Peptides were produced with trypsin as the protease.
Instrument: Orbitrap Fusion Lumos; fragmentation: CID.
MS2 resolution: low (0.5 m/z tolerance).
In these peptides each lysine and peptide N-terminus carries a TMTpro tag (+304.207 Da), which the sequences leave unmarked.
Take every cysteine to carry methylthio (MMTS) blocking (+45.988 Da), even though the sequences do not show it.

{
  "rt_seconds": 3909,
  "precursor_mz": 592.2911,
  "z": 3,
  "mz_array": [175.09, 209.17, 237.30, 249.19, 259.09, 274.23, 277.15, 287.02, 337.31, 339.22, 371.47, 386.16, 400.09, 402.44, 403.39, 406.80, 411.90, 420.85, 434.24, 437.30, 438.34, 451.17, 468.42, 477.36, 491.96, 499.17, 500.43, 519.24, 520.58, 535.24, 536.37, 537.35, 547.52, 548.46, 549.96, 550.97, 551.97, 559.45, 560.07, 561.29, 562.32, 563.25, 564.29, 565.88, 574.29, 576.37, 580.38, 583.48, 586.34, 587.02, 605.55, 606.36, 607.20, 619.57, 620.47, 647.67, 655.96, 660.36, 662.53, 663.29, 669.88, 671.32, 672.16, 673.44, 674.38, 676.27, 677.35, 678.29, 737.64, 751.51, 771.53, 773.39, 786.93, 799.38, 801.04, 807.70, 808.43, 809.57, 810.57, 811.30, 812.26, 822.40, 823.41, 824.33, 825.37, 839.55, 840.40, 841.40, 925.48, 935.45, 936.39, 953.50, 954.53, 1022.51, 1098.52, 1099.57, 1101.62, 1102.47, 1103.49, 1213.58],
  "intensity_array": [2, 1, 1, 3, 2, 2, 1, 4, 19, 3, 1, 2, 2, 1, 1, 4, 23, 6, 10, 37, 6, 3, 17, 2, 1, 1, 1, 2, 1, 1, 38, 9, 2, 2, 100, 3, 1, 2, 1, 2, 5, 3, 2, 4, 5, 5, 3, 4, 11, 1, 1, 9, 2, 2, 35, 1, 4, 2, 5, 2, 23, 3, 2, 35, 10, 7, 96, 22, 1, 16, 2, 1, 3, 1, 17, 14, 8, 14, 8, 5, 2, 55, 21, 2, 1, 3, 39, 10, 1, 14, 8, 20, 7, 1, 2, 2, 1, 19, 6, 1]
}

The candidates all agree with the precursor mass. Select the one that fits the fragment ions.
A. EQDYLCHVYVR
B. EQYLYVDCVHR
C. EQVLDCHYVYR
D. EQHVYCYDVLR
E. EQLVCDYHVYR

Chosen: A (EQDYLCHVYVR).

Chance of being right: 99%
Ion assignments:
* 337.31 = y5^2+
* 411.90 = y6^2+
* 434.24 = b1
* 437.30 = y3
* 438.34 = y3 isotope
* 468.42 = y7^2+ or b5-18^2+
* 477.36 = b5^2+
* 536.37 = y4
* 537.35 = y4 isotope
* 549.96 = y8^2+
* 562.32 = b2
* 586.34 = precursor-18^3+
* 620.47 = b7^2+
* 660.36 = b3-17
* 669.88 = b8^2+
* 671.32 = y10^2+
* 673.44 = y5
* 674.38 = y5 isotope
* 677.35 = b3
* 678.29 = b3 isotope
* 751.51 = b9^2+
* 801.04 = b10^2+
* 822.40 = y6
* 840.40 = b4
* 841.40 = b4 isotope
* 935.45 = y7
* 936.39 = y7 isotope
* 953.50 = b5
* 954.53 = b5 isotope
* 1102.47 = b6
* 1103.49 = b6 isotope